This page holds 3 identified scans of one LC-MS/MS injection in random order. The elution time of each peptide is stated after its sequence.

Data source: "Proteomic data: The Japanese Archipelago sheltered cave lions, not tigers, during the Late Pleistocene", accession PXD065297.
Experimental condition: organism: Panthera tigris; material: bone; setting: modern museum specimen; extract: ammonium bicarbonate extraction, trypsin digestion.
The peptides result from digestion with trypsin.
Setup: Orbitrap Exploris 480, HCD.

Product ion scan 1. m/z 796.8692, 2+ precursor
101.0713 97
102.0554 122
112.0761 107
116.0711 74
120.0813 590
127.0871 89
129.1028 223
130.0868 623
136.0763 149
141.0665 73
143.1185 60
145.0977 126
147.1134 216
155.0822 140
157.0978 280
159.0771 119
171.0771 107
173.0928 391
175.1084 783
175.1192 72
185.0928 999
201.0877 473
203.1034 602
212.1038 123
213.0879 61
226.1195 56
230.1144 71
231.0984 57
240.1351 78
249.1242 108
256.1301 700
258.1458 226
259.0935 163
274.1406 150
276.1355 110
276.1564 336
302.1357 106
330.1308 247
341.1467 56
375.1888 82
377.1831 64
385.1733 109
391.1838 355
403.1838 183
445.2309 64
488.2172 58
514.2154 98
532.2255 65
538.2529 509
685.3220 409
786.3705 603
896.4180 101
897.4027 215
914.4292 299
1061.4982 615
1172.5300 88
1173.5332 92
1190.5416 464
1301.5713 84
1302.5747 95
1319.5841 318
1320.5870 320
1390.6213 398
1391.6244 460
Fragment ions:
101.07 immonium Q
102.06 immonium E
120.08 immonium F
129.10 y1-H2O
130.09 y1-NH3
145.10 int(TA-CO)
147.11 y1
155.08 int(TA-H2O)
173.09 int(TA)
175.11 a2
185.09 b2-H2O
201.09 int(AE)
203.10 b2
212.10 int(QT-H2O)
230.11 int(QT)
231.10 int(EE-CO)
249.12 int(TF)
256.13 b3-H2O
258.15 y2-H2O
259.09 int(EE)
274.14 b3
276.14 int(FQ)
276.16 y2
302.14 int(TAE)
330.13 int(AEE)
375.19 a4
377.18 int(FQT)
385.17 b4-H2O
391.18 y3
403.18 b4
514.22 b5-H2O
532.23 b5
538.25 y4
685.32 y5
786.37 y6
896.42 y7-H2O
897.40 y7-NH3
914.43 y7
1061.50 y8
1172.53 y9-H2O
1173.53 y9-H2O M+1
1190.54 y9
1301.57 y10-H2O
1302.57 y10-H2O M+1
1319.58 y10
1320.59 y10 M+1
1390.62 y11
1391.62 y11 M+1
Best match: TTAEEFQTFFN(deam)EK
Confidence: highly likely, 90%
Eluted at 48.5 min

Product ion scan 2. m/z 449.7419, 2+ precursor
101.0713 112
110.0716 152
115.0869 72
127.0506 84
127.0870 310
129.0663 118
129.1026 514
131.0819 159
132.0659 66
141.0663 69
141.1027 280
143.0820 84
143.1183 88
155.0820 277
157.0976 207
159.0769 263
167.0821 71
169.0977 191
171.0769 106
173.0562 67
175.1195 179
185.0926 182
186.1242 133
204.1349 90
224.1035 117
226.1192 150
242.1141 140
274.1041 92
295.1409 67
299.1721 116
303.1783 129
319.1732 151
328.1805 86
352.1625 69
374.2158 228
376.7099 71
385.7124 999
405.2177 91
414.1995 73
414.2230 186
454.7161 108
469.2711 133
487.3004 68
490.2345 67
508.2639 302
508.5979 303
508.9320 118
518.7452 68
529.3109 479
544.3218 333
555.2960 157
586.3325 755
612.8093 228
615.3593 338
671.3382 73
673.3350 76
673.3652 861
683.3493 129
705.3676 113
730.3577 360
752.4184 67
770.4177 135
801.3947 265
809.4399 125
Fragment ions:
101.07 a2
129.07 b2
175.12 y1
224.10 int(GPS-H2O)
226.12 b3
242.11 int(GPS)
295.14 b4-H2O
319.17 y3
328.18 y7-H2O^2+
352.16 b5-H2O
376.71 y8-H2O^2+
385.71 y8^2+
405.22 y9-H2O^2+
414.22 y9^2+
529.31 y5
586.33 y6
673.37 y7
770.42 y8
Best match: AGPSGPIGSR
Confidence: almost certain, 99%
Eluted at 15.1 min

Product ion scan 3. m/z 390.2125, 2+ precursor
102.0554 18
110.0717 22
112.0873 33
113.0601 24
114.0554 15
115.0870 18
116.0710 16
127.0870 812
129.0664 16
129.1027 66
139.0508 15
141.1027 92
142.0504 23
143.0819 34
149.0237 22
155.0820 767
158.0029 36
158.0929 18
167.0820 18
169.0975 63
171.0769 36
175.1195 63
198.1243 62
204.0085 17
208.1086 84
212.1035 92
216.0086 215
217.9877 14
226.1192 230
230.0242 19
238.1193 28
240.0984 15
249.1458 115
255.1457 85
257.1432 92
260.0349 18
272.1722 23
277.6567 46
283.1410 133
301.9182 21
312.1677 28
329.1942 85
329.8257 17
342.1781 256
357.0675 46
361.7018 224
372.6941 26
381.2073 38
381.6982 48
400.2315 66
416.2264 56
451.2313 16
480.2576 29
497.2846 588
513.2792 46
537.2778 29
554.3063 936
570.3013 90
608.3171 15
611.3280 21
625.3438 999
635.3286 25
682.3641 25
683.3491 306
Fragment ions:
112.09 immonium R-NH3
127.09 a2
129.07 int(AG)
141.10 int(PA-CO)
155.08 b2
158.09 y1-NH3
169.10 int(PA)
175.12 y1
198.12 a3
208.11 b3-H2O
226.12 b3
249.15 y5^2+
255.15 y2-NH3
272.17 y2
277.66 y6^2+
283.14 b4
312.17 y3-NH3
329.19 y3
361.70 y8^2+
381.21 p-H2O^2+
381.70 p-NH3^2+
400.23 y4
451.23 b6
480.26 y5-NH3
497.28 y5
537.28 y6-NH3
554.31 y6
608.32 y7-NH3
625.34 y7
Best match: GPAGPAGPR
Confidence: almost certain, 99%
Eluted at 10.7 min